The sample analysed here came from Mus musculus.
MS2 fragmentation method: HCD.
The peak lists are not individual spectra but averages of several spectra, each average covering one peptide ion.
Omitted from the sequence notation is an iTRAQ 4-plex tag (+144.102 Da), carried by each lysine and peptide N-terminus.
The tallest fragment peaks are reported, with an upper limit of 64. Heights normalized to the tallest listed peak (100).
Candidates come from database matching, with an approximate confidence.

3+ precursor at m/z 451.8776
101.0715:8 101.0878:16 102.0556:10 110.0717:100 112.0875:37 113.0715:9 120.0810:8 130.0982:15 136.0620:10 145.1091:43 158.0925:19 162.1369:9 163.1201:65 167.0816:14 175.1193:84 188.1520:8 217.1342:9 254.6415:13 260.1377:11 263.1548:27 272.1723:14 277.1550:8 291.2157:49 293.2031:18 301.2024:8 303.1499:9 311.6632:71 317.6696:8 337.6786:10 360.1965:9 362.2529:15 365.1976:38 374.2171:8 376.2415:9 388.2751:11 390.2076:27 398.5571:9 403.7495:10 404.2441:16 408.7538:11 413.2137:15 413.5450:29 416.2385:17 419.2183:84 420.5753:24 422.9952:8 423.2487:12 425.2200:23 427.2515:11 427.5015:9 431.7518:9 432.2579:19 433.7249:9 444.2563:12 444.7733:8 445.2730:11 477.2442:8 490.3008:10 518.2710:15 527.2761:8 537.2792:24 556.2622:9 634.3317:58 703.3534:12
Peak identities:
y1 175.1193
y3 390.2076
y4 537.2792
y5 634.3317
y5++ 317.6696
b1 260.1377
b2 416.2385
b3++ 277.1550
y1-NH3 158.0925
y6-H3PO4 703.3534
b4-H3PO4++ 311.6632
b6-H3PO4++ 433.7249
b7-H3PO4++ 477.2442
precursor-H3PO4+++ 419.2183
imm Q 101.0715
imm H 110.0717
imm R-NH3 112.0875
imm F 120.0810
whole tag 145.1091
Shortlist: {"DRHS(ph)PFSQR": "99%"}
Modified residues: phosphorylation on S4; Chemical formula: C51[13C]3H85N19[15N]O19P; Calculated monoisotopic mass: 1352.6108 Da; Source protein: Zinc finger protein 608 (Znf608, Q56A10); Protein positions: 1449-1457; Protein's organism: Mus musculus; Residues the ladder does not order: S7-Q8